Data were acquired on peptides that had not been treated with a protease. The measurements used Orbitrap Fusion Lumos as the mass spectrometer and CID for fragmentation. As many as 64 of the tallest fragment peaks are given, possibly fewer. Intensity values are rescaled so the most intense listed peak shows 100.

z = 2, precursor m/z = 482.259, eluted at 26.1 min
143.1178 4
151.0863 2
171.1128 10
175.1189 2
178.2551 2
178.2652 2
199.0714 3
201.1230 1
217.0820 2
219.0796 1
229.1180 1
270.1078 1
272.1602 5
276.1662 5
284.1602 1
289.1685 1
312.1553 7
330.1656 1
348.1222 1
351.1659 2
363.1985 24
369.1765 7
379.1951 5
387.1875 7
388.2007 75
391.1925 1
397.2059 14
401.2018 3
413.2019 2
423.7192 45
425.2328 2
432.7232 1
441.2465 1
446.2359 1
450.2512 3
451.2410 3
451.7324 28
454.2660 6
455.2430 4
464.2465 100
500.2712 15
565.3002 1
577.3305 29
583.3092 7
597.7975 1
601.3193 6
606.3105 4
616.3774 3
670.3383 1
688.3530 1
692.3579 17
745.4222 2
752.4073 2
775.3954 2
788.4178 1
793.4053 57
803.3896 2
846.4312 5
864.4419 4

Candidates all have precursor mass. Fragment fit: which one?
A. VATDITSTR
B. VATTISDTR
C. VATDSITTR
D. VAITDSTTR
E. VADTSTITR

Selected: A, VATDITSTR. Match counts for b and y ions: 17 for A, 11 for B, 13 for C, 10 for D and 11 for E.

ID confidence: 99%
Peak identities: y1 (175.1189) | y2 (276.1662) | y3 (363.1985) | y4 (464.2465) | y5 (577.3305) | y5 2+ (289.1685) | y6 (692.3579) | y7 (793.4053) | y7 2+ (397.2059) | y8 (864.4419) | y8 2+ (432.7232) | b2 (171.1128) | b3 (272.1602) | b4 (387.1875) | b5 (500.2712) | b6 (601.3193) | b7 (688.3530) | y4-H2O (446.2359) | y7-H2O (775.3954) | y7-H2O 2+ (388.2007) | y8-H2O (846.4312) | y8-H2O 2+ (423.7192) | b4-H2O (369.1765) | b6-H2O (583.3092) | b7-H2O (670.3383) | a2 (143.1178) | internal-TD-H2O (199.0714) | internal-DI-CO (201.1230) | internal-TD (217.0820) | internal-DI (229.1180) | internal-TDI-H2O (312.1553) | internal-TDI (330.1656) | internal-ATDI (401.2018)